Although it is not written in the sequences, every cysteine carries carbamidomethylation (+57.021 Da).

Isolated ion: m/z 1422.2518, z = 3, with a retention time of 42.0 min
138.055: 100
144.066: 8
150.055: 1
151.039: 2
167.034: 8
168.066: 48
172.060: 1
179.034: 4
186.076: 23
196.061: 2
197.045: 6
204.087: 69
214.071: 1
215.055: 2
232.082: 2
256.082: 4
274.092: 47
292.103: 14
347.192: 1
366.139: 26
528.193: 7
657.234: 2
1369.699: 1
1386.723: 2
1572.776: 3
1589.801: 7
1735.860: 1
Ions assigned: -
First choice: none found
Precursor neutral mass: 4263.734 Da

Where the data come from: The biological material was derived from Equus caballus. The study profiles the equine synovial fluid proteome to find protein markers that separate septic from non-septic joint disease, and osteoarthritis from osteochondrosis. Synovial fluid from clinically diagnosed horses and from healthy abattoir joints was compared by label-free quantitative proteomics. The runs here cover the healthy, osteoarthritis and osteochondrosis groups. Sample details: material: synovial fluid; health: osteochondrosis; extract: ProteoMiner low-abundance protein enrichment, on-bead tryptic digest. Enzyme: trypsin. Acquisition was done on Q Exactive.